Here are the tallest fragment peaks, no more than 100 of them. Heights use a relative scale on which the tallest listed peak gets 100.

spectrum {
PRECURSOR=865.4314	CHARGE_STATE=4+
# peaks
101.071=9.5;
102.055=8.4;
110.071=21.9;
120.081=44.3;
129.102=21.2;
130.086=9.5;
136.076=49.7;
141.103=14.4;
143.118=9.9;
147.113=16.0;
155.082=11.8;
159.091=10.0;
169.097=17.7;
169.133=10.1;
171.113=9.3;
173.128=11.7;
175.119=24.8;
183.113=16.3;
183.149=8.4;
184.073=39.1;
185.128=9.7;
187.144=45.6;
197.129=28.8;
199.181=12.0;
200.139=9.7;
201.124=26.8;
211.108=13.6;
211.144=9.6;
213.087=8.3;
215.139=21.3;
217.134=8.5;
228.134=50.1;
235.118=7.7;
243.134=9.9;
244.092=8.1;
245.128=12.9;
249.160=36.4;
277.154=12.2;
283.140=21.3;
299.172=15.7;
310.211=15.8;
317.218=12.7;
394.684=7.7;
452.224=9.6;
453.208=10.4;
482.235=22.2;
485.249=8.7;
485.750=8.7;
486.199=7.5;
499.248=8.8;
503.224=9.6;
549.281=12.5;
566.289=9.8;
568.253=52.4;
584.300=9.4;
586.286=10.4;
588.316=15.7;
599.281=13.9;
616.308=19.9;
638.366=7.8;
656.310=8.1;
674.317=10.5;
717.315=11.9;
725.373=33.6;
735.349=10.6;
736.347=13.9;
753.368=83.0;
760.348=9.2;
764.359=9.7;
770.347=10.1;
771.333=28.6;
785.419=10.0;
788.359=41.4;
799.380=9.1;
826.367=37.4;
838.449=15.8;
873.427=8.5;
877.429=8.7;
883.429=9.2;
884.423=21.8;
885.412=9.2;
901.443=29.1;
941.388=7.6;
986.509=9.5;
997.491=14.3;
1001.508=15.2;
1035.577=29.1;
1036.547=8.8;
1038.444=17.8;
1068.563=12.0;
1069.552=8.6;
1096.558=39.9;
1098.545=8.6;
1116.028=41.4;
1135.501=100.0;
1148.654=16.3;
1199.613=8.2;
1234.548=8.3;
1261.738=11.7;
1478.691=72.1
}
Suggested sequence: LNASAEMALITLPGFSNLHPFVPPDQSEGYSR
Confidence: 99%
PTMs: none
Precursor error: -0.3 ppm
Matched intensity: 55%
Cleavages seen: 14 of 31
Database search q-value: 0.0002
From protein: Glycine cleavage system P protein (NCU02475, Q7SG89)
Protein positions: 642-673
Protein's organism: Neurospora crassa
Fragment matches:
imm Q 101.071
imm E 102.055
imm H 110.071
imm F 120.081
imm Y 136.076
int PG 155.082
int VP-CO 169.133
y1 175.119
int LP-CO 183.149
int AL 185.128
int IT-CO 187.144
int VP 197.129
a2 200.139
b2-NH3 211.108
int LP 211.144
int PD 213.087
int IT 215.139
int PF-CO 217.134
b2 228.134
int HP 235.118
int DQ 244.092
int PF 245.128
b3 299.172
int SNLH 452.224
y4 482.235
int PGFSN 503.224
y10 2+ 568.253
b6 586.286
int PGFSNL 616.308
b7 717.315
b8-H2O 770.347
b8-NH3 771.333
b8 788.359
y14-H2O 2+ 799.380
y7 826.367
b9-H2O 883.429
b9-NH3 884.423
b9 901.443
y8 941.388
b10-NH3 997.491
y9 1038.444
b11-NH3 1098.545
y20 2+ 1116.028
y10 1135.501
y13 1478.691

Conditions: Sample organism: Neurospora crassa. Recorded for this sample: strain: FGSC 2489; genotype: wild type; medium: Vogel's salts, pre-grown on 2% sucrose; treatment: glucomannodextrins; dose: 2 mM; time: 2 minute. enzyme=trypsin. The mass spectrometer used for acquisition was Q Exactive.